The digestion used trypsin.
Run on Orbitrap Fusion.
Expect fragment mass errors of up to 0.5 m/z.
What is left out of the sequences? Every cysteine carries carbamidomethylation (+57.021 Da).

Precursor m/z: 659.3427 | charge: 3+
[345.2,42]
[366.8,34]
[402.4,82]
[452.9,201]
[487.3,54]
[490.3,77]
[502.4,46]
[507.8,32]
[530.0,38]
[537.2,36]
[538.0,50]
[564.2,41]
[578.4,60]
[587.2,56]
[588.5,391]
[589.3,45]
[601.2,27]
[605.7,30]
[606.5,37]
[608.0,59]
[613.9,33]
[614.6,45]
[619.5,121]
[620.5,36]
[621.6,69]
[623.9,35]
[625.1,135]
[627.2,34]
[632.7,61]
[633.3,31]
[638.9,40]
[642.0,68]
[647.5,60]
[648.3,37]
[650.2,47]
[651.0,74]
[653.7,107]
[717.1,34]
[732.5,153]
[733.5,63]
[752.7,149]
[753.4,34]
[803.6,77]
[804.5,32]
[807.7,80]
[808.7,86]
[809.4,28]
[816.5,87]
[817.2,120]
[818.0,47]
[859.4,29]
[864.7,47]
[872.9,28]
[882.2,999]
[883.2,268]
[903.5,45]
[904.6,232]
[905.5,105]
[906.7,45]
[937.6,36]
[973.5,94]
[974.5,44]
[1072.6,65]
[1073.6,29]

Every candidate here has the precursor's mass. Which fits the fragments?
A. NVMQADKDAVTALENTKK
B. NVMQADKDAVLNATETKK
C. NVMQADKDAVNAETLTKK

Choose A, NVMQADKDAVTALENTKK.

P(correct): 0.99
Matched peaks:
mz,ion
345.2,b3
402.4,y7++
452.9,y8++
487.3,b9++
490.3,y4
538.0,y10++
588.5,y16+++
619.5,y5
620.5,y5 13C
653.7,prec-H2O+++
717.1,y13++
732.5,y6
733.5,y6 13C
752.7,y14++
803.6,y7
804.5,y7 13C
807.7,y15-H2O++
816.5,y15++
882.2,y16++
904.6,y8
905.5,y8 13C
973.5,b9
974.5,b9 13C
1072.6,b10
1073.6,b10 13C